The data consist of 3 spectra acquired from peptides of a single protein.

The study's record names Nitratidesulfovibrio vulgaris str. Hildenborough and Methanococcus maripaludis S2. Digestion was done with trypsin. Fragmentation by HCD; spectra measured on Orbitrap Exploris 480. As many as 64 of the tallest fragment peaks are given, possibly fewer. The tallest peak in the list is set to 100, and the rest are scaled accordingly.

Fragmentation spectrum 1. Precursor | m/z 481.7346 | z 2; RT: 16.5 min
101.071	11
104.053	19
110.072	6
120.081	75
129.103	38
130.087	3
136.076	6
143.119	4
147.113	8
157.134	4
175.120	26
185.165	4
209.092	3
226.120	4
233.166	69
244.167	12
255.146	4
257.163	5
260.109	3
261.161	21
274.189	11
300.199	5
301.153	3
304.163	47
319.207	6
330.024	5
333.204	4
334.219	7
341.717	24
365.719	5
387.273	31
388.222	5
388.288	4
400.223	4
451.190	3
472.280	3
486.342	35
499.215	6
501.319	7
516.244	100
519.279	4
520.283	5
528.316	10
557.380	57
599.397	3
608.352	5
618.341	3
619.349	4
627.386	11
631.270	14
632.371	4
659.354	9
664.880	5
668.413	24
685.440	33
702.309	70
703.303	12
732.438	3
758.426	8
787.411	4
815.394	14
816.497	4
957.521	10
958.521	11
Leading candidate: FLADPDER, 0.99
Ions assigned:
516.244 → y4
120.081 → Imm-F
702.309 → y6
233.166 → a2
304.163 → y2
175.120 → y1
261.161 → b2
815.394 → y7
631.270 → y5
499.215 → y4-NH3

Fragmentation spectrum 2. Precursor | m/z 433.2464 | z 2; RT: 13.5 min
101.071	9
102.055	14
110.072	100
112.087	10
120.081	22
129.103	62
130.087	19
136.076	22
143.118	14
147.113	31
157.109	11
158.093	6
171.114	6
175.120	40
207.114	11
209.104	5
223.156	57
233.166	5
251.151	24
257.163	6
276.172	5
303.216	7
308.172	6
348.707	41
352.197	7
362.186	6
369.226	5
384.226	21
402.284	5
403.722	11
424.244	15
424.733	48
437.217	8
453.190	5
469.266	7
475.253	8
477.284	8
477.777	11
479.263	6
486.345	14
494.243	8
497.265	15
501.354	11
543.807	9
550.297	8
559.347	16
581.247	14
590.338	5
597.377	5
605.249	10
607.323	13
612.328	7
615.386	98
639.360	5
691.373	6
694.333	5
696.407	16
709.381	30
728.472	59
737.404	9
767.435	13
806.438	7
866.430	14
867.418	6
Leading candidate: RPGWPPR, 0.90
Ions assigned:
424.733 → precursor-NH3++
175.120 → y1
709.381 → y6
424.244 → precursor-H2O++
497.265 → b4
157.109 → y1-H2O
112.087 → Imm-R-NH3
612.328 → y5
352.197 → y3-NH3
469.266 → a4
158.093 → y1-NH3
691.373 → b6
369.226 → y3
Another precursor seems to contribute: HIEVIVR (2+, m/z 433.27): b2 251.151, b4 479.263, y4 486.345, y5 615.386, y6 728.472

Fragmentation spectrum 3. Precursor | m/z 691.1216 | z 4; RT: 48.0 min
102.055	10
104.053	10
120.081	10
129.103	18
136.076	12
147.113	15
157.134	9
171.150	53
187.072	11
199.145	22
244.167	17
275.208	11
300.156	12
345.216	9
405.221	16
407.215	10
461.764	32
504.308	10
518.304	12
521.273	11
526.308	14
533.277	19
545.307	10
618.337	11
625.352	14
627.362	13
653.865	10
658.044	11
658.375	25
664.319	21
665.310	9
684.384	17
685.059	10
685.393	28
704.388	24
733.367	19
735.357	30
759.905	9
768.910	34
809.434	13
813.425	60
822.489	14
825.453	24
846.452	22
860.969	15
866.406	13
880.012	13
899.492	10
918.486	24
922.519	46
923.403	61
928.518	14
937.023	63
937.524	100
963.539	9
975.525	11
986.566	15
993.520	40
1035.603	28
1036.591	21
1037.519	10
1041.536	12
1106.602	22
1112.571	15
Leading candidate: LRQQTGELDALETSLLFLDEWRK, 0.99
Ions assigned:
813.425 → b7
993.520 → y7
768.910 → y12++
825.453 → y13++
704.388 → y11++
918.486 → y15++
1106.602 → y8
846.452 → y6
733.367 → y5
129.103 → y1-H2O
684.384 → b6
1112.571 → b10
147.113 → y1
860.969 → y14++
526.308 → b4
627.362 → b5
300.156 → int. GEL
1041.536 → b9
618.337 → y4
521.273 → b9++
407.215 → b7++
120.081 → Imm-F
102.055 → Imm-E
653.865 → y10++
759.905 → y12-H2O++
Another precursor seems to contribute: LPVIHYAQLLGMAMGMTPK (3+, m/z 691.04): y2 244.167, y3 345.216, y5 533.277, y6 664.319, y7 735.357, b8 922.519, b9 1035.603

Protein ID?
CgeB family protein (DVU_1465, Q72C19, Nitratidesulfovibrio vulgaris).

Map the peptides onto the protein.
FLADPDER (241-248), RPGWPPR (280-286), LRQQTGELDALETSLLFLDEWRK (326-348).

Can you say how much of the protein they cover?
That is 38 of 354 residues, so 11%.